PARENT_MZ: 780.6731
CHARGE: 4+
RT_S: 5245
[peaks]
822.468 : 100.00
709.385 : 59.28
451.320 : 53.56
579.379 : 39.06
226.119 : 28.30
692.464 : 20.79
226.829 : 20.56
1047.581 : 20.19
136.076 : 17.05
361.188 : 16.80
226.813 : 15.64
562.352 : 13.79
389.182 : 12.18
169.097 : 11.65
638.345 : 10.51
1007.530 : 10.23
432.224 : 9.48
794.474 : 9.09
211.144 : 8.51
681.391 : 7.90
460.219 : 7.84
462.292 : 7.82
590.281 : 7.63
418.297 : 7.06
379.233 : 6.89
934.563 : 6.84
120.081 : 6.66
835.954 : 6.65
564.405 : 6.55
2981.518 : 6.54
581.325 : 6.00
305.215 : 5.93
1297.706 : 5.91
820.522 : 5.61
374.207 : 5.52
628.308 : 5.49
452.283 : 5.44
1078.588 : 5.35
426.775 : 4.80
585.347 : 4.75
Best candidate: [TMTpro]-FEGALPAGYAPAPLYTDFNQLQK[TMTpro]
Confidence in the match: 99%
Lower-ranked matches: none found
Chemical formula: C134[13C]14H221N29[15N]4O40
Precursor error: +0.3 ppm
Share of listed intensity explained: 80%
Bond coverage: 13 of 22
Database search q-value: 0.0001
From protein: Putative serine protease (Bd2535, Q6MK75)
Protein's organism: Bdellovibrio bacteriovorus
Observed mass: 3118.663 Da
Residues the ladder does not order: P6-G8, Y9-A12, P13-Y15, T16-F18
Peak annotations: 120.081 [imm(F)], 136.076 [imm(Y)], 169.097 [PA internal], 211.144 [LP internal], 226.119 [PAG internal], 305.215 [whole tag], 374.207 [PLY internal], 379.233 [PAPL internal], 389.182 [PAGY internal], 451.320 [y1], 452.283 [b1], 460.219 [PAGYA internal], 562.352 [y2-NH3], 579.379 [y2], 581.325 [b2], 590.281 [PLYTD internal], 638.345 [b3], 681.391 [a4], 692.464 [y3], 709.385 [b4], 794.474 [a5], 820.522 [y4], 822.468 [b5], 835.954 [y11++], 934.563 [y5], 1047.581 [b8], 1297.706 [y8]

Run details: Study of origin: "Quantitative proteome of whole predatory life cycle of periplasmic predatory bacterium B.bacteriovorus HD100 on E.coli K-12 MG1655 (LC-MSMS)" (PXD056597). Taxonomy: Bdellovibrio bacteriovorus HD100. Experimental condition: strain: HD100 and K-12 MG1655; material: cell pellet; genotype: wild type; medium: Ca/HEPES buffer. Digested with trypsin. The spectra were recorded on Orbitrap Fusion Lumos.